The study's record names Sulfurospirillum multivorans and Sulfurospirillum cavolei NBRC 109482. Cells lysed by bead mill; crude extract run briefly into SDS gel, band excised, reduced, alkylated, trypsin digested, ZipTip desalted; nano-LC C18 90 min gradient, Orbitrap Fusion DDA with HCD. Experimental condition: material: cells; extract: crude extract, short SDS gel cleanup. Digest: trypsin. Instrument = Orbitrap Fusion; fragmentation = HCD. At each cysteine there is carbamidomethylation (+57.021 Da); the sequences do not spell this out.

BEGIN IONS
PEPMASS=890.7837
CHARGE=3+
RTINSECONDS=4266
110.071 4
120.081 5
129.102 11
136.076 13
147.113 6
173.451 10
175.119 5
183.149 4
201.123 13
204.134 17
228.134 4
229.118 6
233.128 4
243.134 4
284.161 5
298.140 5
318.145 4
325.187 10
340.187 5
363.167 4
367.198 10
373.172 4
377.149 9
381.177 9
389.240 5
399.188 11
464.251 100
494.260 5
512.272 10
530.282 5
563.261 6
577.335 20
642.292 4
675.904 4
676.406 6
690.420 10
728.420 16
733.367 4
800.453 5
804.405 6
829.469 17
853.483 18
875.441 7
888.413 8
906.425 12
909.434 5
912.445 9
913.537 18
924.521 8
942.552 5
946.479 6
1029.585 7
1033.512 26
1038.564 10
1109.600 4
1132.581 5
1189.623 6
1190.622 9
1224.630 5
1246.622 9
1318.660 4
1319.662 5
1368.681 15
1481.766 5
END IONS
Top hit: EVSTITM[+15.9949]QPSVLGSDANAYLLPYGK (confidence 0.99)
Elemental formula: C118H188N28O40S
Calculated mass: 2669.3258 Da
Error: +1.3 ppm
Explained intensity: 56%
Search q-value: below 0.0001
Protein: D-lactate dehydrogenase (cytochrome) (SMUL_0787, A0AA86DYV9)
Protein positions: 104-128
Neutral mass: 2669.329 Da
Annotation:
- y4, 464.251
- y5, 577.335
- y7, 853.483
- y2, 204.134
- y13, 1368.681
- a2, 201.123
- imm. Y, 136.076
- b8, 906.425
- y1-H2O, 129.102
- b4-H2O, 399.188
- y9, 1038.564
- y6, 690.420
- y3, 367.198
- b5-H2O, 512.272
- internal TM[+15.9949]Q, 377.149
- b8-H2O, 888.413
- y8, 924.521
- y1, 147.113
- b2, 229.118
- y11, 1224.630
- b3-H2O, 298.140
- y14, 1481.766
- b5, 530.282
- internal PSV, 284.161
- y10, 1109.600
- internal PYG, 318.145
- internal LGSD, 373.172